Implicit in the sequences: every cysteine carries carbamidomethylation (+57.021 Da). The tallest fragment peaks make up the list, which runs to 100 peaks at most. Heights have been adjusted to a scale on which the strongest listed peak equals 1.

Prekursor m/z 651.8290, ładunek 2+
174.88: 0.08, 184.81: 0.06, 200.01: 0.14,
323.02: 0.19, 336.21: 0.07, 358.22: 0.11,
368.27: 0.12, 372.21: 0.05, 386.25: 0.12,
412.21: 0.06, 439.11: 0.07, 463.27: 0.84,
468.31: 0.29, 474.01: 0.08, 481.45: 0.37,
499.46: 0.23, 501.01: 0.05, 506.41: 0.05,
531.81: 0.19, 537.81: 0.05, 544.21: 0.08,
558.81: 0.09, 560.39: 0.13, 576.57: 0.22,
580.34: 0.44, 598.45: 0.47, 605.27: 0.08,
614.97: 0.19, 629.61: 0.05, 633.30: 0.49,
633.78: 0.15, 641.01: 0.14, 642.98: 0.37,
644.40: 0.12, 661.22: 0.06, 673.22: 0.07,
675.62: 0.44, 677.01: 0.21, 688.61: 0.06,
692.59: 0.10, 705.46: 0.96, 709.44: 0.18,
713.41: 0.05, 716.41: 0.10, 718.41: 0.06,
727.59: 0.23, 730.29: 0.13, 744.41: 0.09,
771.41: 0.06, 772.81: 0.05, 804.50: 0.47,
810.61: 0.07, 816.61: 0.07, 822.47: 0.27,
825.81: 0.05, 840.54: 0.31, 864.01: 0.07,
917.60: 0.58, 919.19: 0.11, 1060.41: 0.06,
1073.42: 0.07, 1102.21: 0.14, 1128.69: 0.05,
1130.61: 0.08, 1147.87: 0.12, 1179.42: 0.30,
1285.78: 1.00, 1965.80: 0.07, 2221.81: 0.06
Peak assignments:
m/z 358.22: a5
m/z 368.27: b5-H2O
m/z 386.25: b5
m/z 463.27: y3
m/z 481.45: b6-H2O
m/z 499.46: b6
m/z 576.57: y4
m/z 598.45: b7
m/z 642.98: precursor-H2O^2
m/z 705.46: y5
m/z 709.44: b8-H2O
m/z 727.59: b8
m/z 804.50: y6
m/z 822.47: b9-H2O
m/z 840.54: b9
m/z 917.60: y7
m/z 1128.69: b11
m/z 1130.61: y10
Putative IDs:
1) ATGGVLVELCQR [confident, 99%]
Molecular formula: C54H95N17O18S
Precursor error: -25.1 ppm
Share of listed intensity explained: 46%
Bond coverage: 7 of 11
From protein: Methylmalonyl-CoA epimerase (mce, A0A975B602)
Taxon: Desulfonema limicola
Residues whose order the peaks leave open: A1-T2, G3-V5, C10-Q11

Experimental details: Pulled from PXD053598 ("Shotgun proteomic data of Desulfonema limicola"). Source organism: Desulfonema limicola str. Jadebusen. Recorded for this sample: strain: Jadebusen; material: cells; extract: whole-cell urea/thiourea lysate, tryptic in-solution digest (shotgun). Digestion: trypsin. For these measurements the instrument was Bruker Daltonics amaZon series. Fragment tolerance: 0.5 m/z.